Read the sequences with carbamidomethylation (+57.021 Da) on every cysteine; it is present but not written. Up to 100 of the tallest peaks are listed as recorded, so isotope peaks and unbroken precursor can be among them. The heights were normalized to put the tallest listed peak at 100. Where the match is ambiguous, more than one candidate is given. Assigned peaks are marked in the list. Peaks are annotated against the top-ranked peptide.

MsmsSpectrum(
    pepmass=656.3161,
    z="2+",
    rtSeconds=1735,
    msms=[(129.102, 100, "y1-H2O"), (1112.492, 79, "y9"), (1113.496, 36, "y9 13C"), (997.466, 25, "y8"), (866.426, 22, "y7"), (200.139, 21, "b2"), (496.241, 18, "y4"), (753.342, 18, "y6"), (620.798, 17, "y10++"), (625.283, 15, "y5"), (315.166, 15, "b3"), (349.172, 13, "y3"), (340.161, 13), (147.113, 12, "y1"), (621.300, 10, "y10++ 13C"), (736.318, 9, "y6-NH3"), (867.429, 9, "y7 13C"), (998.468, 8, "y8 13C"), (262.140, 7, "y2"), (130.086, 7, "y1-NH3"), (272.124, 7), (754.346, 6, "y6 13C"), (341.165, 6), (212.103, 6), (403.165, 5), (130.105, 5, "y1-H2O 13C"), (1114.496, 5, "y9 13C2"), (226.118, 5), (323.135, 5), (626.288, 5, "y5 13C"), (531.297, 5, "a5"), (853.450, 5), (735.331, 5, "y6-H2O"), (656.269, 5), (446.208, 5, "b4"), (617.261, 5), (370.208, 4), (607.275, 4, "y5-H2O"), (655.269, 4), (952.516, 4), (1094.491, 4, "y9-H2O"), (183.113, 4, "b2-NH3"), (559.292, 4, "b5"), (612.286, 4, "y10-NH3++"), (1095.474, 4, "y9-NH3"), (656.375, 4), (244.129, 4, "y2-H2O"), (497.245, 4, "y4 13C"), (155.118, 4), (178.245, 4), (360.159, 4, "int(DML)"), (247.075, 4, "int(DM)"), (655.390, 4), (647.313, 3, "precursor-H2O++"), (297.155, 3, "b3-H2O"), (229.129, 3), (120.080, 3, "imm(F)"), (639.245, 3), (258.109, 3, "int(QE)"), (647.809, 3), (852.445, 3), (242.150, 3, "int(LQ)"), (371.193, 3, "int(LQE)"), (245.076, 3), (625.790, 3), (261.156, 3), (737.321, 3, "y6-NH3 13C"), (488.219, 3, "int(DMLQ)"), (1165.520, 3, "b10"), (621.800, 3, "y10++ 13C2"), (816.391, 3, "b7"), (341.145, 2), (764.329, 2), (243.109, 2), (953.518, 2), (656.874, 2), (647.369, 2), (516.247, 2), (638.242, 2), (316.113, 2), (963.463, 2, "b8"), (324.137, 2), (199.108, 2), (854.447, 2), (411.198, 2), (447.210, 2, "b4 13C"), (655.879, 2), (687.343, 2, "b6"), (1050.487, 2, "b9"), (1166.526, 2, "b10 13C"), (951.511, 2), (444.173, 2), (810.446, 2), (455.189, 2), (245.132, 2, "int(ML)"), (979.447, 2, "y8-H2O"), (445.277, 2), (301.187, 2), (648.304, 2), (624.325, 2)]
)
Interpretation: AKDMLQEFSDK 99%
Modifications: none | Chemical formula: C56H90N14O20S | Calculated mass: 1310.6177 Da | Cleavages seen: 10 of 10 | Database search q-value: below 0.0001 | Neutral mass: 1310.618 Da

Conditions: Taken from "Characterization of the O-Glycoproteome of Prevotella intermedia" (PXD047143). The material is from Prevotella intermedia ATCC 25611 = DSM 20706. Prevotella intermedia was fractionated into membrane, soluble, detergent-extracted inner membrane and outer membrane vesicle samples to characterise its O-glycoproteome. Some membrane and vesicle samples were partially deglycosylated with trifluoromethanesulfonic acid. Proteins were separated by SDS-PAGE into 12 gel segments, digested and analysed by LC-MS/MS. Sample details: strain: ATCC 25611. Digestion enzyme: trypsin. The data come from Orbitrap Fusion Lumos.